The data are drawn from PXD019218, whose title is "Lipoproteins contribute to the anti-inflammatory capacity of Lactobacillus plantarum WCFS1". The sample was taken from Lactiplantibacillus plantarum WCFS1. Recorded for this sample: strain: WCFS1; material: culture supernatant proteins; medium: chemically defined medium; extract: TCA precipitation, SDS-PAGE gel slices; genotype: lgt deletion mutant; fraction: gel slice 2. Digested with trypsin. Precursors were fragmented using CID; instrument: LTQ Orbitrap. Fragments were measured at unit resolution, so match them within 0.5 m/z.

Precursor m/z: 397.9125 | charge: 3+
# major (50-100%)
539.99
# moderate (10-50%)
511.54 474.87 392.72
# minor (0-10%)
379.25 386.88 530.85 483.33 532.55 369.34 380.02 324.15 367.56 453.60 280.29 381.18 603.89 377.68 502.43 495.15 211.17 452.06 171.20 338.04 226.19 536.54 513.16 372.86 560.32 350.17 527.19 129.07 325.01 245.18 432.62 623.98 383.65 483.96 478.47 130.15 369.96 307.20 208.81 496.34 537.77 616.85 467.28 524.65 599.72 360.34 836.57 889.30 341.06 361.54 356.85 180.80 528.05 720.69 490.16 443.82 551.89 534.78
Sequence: IGAIVTKQHPK
Estimated confidence: 0.95
Modifications: none
Monoisotopic mass: 1190.7135 Da
Error: +1.8 ppm
Matched intensity: 52%
Bonds covered: 3 of 10
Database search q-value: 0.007
From protein: Cystine ABC transporter, substrate binding protein (lp_3209, F9UTB5)
Species: Lactiplantibacillus plantarum
Fragment matches:
511.54: y9 2+
539.99: y10 2+
171.20: b2
474.87: b9 2+
226.19: y2-H2O
502.43: y9-H2O 2+
530.85: y10-H2O 2+